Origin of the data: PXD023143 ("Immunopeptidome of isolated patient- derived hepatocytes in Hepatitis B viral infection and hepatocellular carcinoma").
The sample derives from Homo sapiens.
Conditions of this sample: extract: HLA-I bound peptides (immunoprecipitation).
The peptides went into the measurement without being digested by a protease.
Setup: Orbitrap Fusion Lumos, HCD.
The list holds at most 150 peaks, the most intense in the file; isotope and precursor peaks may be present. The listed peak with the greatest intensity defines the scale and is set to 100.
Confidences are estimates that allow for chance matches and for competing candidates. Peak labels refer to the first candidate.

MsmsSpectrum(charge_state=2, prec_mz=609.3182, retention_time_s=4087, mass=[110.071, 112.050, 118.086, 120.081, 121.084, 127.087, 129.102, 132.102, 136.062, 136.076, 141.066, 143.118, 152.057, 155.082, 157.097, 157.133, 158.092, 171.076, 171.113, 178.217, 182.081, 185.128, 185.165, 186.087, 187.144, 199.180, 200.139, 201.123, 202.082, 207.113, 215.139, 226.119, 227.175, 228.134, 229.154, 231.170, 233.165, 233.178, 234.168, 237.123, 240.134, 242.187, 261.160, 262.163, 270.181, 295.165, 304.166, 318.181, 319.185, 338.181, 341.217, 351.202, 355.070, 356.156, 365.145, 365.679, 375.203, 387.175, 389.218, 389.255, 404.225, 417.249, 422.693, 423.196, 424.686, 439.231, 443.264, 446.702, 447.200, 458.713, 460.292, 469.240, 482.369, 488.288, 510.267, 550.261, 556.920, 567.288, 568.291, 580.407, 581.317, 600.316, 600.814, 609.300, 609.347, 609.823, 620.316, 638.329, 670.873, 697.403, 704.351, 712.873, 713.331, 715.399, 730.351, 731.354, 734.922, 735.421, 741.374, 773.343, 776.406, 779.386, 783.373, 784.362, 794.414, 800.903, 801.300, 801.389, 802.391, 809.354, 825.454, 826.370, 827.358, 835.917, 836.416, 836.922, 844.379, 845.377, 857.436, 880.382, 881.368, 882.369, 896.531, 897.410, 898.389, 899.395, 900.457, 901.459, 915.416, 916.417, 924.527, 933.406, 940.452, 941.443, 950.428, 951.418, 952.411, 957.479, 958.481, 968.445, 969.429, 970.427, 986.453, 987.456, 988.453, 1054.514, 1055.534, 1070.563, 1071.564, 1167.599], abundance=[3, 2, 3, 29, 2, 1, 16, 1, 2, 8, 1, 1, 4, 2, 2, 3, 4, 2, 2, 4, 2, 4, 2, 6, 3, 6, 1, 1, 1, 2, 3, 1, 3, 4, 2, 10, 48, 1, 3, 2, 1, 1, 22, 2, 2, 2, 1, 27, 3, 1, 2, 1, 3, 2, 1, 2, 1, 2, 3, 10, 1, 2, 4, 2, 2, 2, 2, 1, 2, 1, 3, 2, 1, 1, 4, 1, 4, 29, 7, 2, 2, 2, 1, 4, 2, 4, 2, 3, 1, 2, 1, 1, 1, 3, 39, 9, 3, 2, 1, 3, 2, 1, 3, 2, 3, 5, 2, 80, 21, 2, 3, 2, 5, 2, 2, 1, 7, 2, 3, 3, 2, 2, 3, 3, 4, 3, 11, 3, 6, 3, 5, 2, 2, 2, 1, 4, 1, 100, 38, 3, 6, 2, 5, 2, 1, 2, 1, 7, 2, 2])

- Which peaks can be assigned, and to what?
  y1 = 182.08; y2 = 338.18; y3 = 439.23; y4 = 510.27; y5 = 567.29; y6 = 730.35; y6++ = 365.68; y7 = 801.39; y8 = 900.46; y9 = 957.48; y10 = 1070.56; b2 = 261.16; b3 = 318.18; b4 = 417.25; b5 = 488.29; y5-NH3 = 550.26; y6-NH3 = 713.33; y7-H2O = 783.37; y7-NH3 = 784.36; y9-NH3 = 940.45; a2 = 233.17; a4 = 389.26; a5 = 460.29; parent-H2O++ = 600.32; int. GV-CO = 129.10; int. LG-CO = 143.12; int. GV = 157.10; int. LG = 171.11; int. GVA = 228.13; int. LGV = 270.18; int. LGVA = 341.22; imm F = 120.08; imm Y = 136.08; imm F M+1 = 121.08; a2 M+1 = 234.17; b2 M+1 = 262.16; b3 M+1 = 319.19; y5 M+1 = 568.29; parent-H2O++ M+1 = 600.81; y6 M+1 = 731.35; y7 M+1 = 802.39; y8 M+1 = 901.46; y9 M+1 = 958.48; y10 M+1 = 1071.56

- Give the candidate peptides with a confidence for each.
  FLGVAYGATRY
ID confidence: very strong

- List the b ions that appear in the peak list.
  b2, b3, b4 and b5.

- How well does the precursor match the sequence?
  The theoretical m/z is 609.3193, which gives an error of -1.8 ppm.